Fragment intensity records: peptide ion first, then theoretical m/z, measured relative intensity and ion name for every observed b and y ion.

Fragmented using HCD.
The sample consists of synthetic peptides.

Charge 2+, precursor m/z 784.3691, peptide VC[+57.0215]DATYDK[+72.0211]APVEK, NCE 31
#1 147.1128 | 17 <y1>
#2 276.1554 | 17 <y2>
#3 375.2238 | 5 <y3>
#4 446.1704 | 1 <b4>
#5 472.2766 | 100 <y4>
#6 511.2637 | 1 <y8(2+)>
#7 543.3137 | 26 <y5>
#8 548.7344 | 1 <b9(2+)>
#9 710.2814 | 1 <b6>
#10 743.4298 | 16 <y6>
#11 858.4567 | 26 <y7>
#12 1021.5201 | 30 <y8>
#13 1122.5677 | 27 <y9>
#14 1193.6049 | 8 <y10>
#15 1308.6318 | 27 <y11>

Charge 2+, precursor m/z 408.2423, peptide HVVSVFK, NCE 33
#1 147.1128 | 70 <y1>
#2 237.1346 | 100 <b2>
#3 294.1812 | 53 <y2>
#4 336.2030 | 28 <b3>
#5 393.2496 | 7 <y3>
#6 423.2350 | 33 <b4>
#7 480.2816 | 11 <y4>
#8 522.3035 | 9 <b5>
#9 579.3501 | 21 <y5>
#10 678.4185 | 10 <y6>

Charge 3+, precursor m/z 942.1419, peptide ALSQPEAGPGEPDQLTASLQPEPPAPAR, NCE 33
#1 175.1190 | 16 <y1>
#2 185.1284 | 11 <b2>
#3 272.1605 | 12 <b3>
#4 304.6794 | 23 <y6(2+)>
#5 343.2088 | 10 <y3>
#6 417.7271 | 5 <y8(2+)>
#7 511.2987 | 6 <y5>
#8 608.3515 | 67 <y6>
#9 626.3144 | 6 <b6>
#10 754.3730 | 7 <b8>
#11 834.4468 | 100 <y8>
#12 894.4680 | 14 <y17(2+)>
#13 962.5054 | 24 <y9>
#14 1037.4899 | 37 <b11>
#15 1075.5895 | 9 <y10>
#16 1162.6215 | 15 <y11>
#17 1233.6586 | 8 <y12>
#18 1334.7063 | 8 <y13>

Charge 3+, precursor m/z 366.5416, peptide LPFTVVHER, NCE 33
#1 175.1190 | 96 <y1>
#2 211.1441 | 4 <b2>
#3 221.1139 | 23 <y3(2+)>
#4 270.6481 | 19 <y4(2+)>
#5 304.1616 | 30 <y2>
#6 320.1823 | 9 <y5(2+)>
#7 370.7061 | 9 <y6(2+)>
#8 441.2205 | 74 <y3>
#9 444.2403 | 9 <y7(2+)>
#10 540.2889 | 100 <y4>
#11 639.3573 | 68 <y5>
#12 740.4050 | 83 <y6>
#13 887.4734 | 36 <y7>

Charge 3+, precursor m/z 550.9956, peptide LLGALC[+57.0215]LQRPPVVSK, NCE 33
#1 147.1128 | 21 <y1>
#2 227.1754 | 24 <b2>
#3 234.1448 | 44 <y2>
#4 284.1969 | 7 <b3>
#5 333.2133 | 18 <y3>
#6 355.2340 | 3 <b4>
#7 455.7771 | 1 <y8(2+)>
#8 512.3191 | 2 <y9(2+)>
#9 529.3344 | 3 <y5>
#10 592.3344 | 22 <y10(2+)>
#11 626.3872 | 29 <y6>
#12 648.8765 | 20 <y11(2+)>
#13 684.3950 | 9 <y12(2+)>
#14 712.9058 | 100 <y13(2+)>
#15 769.4478 | 25 <y14(2+)>
#16 782.4883 | 9 <y7>
#17 910.5469 | 17 <y8>
#18 1023.6309 | 20 <y9>
#19 1183.6616 | 22 <y10>
#20 1296.7456 | 4 <y11>